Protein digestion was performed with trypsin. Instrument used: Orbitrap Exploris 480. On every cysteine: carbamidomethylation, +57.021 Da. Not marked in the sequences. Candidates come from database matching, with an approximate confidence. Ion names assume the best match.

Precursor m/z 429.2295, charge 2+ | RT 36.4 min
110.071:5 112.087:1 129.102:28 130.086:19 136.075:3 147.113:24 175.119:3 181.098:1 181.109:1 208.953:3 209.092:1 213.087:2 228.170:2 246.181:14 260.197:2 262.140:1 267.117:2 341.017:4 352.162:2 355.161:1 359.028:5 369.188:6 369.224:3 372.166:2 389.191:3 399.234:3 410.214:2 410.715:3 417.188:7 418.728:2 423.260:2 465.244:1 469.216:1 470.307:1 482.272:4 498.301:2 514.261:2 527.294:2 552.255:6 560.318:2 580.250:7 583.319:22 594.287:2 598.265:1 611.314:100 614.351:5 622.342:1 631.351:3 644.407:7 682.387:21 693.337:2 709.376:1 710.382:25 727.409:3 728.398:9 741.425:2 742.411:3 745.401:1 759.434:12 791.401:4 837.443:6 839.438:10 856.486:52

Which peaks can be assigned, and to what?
[(129.102, "y1-H2O+"), (147.113, "y1+"), (130.086, "y1-NH3+"), (728.398, "y6+"), (580.250, "b5-H2O+"), (417.188, "b4-H2O+"), (110.071, "imm(H)"), (631.351, "y5+"), (136.075, "imm(Y)"), (423.260, "y3+"), (260.197, "y2+"), (693.337, "b6-H2O+"), (560.318, "y4+"), (209.092, "b2-H2O+"), (598.265, "b5+")]

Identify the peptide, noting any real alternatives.
EPAHYLK
Conf.: firm, 99%

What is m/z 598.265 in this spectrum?
m/z 598.265 corresponds to b5+, i.e. the first 5 residues (EPAHY), charge 1+.